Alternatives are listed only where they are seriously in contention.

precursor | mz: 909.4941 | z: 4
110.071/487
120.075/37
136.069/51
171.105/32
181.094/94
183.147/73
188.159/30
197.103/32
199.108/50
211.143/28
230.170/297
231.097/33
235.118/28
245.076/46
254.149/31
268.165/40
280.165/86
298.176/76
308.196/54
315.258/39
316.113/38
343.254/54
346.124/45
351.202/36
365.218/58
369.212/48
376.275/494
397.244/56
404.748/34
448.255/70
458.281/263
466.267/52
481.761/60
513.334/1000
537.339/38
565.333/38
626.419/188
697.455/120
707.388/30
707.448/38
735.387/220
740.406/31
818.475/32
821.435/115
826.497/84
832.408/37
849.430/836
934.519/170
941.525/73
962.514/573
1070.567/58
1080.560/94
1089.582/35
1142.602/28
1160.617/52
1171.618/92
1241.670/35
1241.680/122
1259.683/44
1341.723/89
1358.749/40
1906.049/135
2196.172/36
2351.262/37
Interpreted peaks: 376.275: y1 | 513.334: y2 | 626.419: y3 | 697.455: y4 | 826.497: y5 | 941.525: y6 | 1070.567: y7 | 1171.618: y8 | 1341.723: y10 | 1906.049: y16 | 343.254: b1 | 458.281: b2 | 735.387: b4 | 849.430: b5 | 962.514: b6 | 1160.617: b8 | 1259.683: b9 | 1358.749: b10 | 2351.262: b20 | 404.748: y5-18^2+ | 832.408: b5-17 | 1142.602: b8-18 | 1241.670: b9-18 | 1089.582: b18-17^2+ | 315.258: a1 | 707.388: a4 | 821.435: a5 | 934.519: a6 | 183.147: internal IP-28 | 199.108: internal PT | 211.143: internal IP | 231.097: internal TE | 235.118: internal HP | 245.076: internal ED | 268.165: internal PIG | 280.165: internal PTV-18 | 298.176: internal PTV | 308.196: internal PPI | 316.113: internal DEA | 346.124: internal TED | 365.218: internal PPIG | 369.212: internal PIGT | 397.244: internal PTVV | 466.267: internal PPIGT | 565.333: internal PPIGTV | 110.071: immonium H | 230.170: cleaved tag
Matches:
#1 (tmt)-LDYNNIPTVVFSHPPIGTVGLTEDEAIHK(tmt) (prob. 99%)
PTMs: a TMT 6/10/11-plex tag on the N-terminus and a TMT 6/10/11-plex tag on K29 | Calculated monoisotopic mass: 3633.9448 Da | Precursor mass error: +0.7 ppm | Source protein: Glutathione reductase, mitochondrial (GSR, P00390) | Protein positions: 406-434 | Order not fixed by the main ion series: Y3-N4, P7-T8, F11-H13, P14-V19

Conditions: The sample material stems from Homo sapiens. Conditions of this sample: material: secretome (cell culture supernatant). The digest was prepared with trypsin. Measurements were performed with Q Exactive as the instrument.